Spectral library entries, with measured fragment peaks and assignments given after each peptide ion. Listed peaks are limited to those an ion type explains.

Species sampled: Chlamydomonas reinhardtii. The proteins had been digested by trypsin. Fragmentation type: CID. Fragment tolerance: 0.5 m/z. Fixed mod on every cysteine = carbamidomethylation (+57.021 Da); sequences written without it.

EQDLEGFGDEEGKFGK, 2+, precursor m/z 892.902
351.34:50 "y3";355.15:76 "b3-H2O";
468.20:58 "b4-H2O";536.35:53 "y5";
585.97:312 "y11^2";597.25:67 "b5-H2O";
654.32:39 "b6-H2O";665.40:49 "y6";
707.10:183 "y13^2";764.57:108 "y14^2";
776.46:39 "y7-H2O";794.39:132 "y7";
795.40:58 "y7 isotope";819.48:52 "b7";
876.43:78 "b8";884.07:1000 "parent-H2O^2";
966.49:219 "y9";967.47:135 "y9 isotope";
1096.49:54 "y10-NH3";1113.57:65 "y10";
1114.55:47 "y10 isotope";1152.56:40 "y11-H2O";
1170.62:518 "y11";1171.61:359 "y11 isotope";
1281.65:39 "y12-H2O";1299.63:117 "y12";
1300.62:89 "y12 isotope";1412.66:42 "y13";
1413.68:40 "y13 isotope"
Confidence: firm, 99%

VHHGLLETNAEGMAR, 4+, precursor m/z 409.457
217.75:68 "y4^2";246.20:150 "y2";
317.85:157 "y6^2";358.51:605 "b10^3";
377.20:100 "y3";420.30:66 "b12^3";
434.23:1000 "y4";435.24:316 "y4 isotope";
444.34:88 "b8^2";501.41:968 "b9^2";
527.96:162 "b10-H2O^2";536.69:753 "b10^2";
563.21:245 "y5";564.21:86 "y5 isotope";
601.46:178 "b11^2";629.94:107 "b12^2"
Confidence: firm, 99%

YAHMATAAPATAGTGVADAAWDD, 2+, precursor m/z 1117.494
746.41:181 "b7";799.49:134 "b8-H2O";
817.44:860 "b8";818.43:321 "b8 isotope";
900.68:170 "b20^2";985.54:209 "b10";
993.82:154 "b21^2";1051.33:206 "b22^2";
1077.54:276 "y11";1078.61:165 "y11 isotope";
1086.68:183 "b11";1157.64:219 "b12";
1158.62:143 "b12 isotope";1249.60:127 "y13";
1315.64:139 "b14";1399.67:123 "y15-H2O";
1417.72:1000 "y15";1418.68:698 "y15 isotope";
1471.73:362 "b16";1472.74:287 "b16 isotope";
1488.73:221 "y16";1489.68:163 "y16 isotope";
1542.77:179 "b17";1543.71:149 "b17 isotope";
1728.82:131 "b19";1729.80:154 "b19 isotope";
1799.86:193 "b20";1800.87:191 "b20 isotope"
Confidence: firm, 99%